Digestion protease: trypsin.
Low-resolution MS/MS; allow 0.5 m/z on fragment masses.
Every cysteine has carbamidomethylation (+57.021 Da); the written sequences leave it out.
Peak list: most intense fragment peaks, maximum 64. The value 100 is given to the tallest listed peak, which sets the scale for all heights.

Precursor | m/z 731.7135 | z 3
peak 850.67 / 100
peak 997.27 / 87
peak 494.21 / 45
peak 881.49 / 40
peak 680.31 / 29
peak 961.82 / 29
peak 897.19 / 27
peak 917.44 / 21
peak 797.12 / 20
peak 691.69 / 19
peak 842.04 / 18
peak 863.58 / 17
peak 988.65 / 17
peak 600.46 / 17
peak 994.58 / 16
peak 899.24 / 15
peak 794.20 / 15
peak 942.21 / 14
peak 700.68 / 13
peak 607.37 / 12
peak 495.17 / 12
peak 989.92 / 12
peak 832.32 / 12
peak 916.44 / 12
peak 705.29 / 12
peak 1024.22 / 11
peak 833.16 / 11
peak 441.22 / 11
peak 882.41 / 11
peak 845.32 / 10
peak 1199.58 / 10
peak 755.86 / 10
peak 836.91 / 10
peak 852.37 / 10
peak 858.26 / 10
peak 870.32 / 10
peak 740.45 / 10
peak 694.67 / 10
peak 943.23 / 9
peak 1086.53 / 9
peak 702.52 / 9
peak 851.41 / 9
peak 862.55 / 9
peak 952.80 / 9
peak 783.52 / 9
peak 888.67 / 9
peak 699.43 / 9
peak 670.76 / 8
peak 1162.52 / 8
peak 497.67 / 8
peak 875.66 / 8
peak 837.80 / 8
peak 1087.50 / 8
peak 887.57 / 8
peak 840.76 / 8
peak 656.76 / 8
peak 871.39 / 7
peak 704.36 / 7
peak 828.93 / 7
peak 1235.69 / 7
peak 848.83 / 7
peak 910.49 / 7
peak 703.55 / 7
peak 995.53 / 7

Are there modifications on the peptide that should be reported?
No, none to report.

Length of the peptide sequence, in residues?
It has 19 residues.

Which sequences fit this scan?
* SLAEEALRTDILCNLPSYK	99%

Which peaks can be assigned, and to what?
494.21: y4
607.37: y5
881.49: y7
994.58: y8
740.45: y12^2
797.12: y13^2
897.19: y15^2
961.82: y16^2
997.27: y17^2
870.32: b8
1086.53: b10
1199.58: b11
600.46: b11^2
656.76: b12^2
794.20: b14^2
850.67: b15^2
899.24: b16^2
1024.22: b18^2
704.36: y6-NH3
495.17: y4+i
882.41: y7+i
995.53: y8+i

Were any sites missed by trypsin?
Total missed: 1 (after R8).

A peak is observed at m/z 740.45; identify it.
Ion: y12^2. m/z: 740.45. Corresponds to the last 12 residues (RTDILCNLPSYK), charge 2+.

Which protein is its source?
F-box/SPRY domain-containing protein 1 (Fbxo45, Q8K3B1, Mus musculus), residues 86 to 104 (shared; other genes: 1).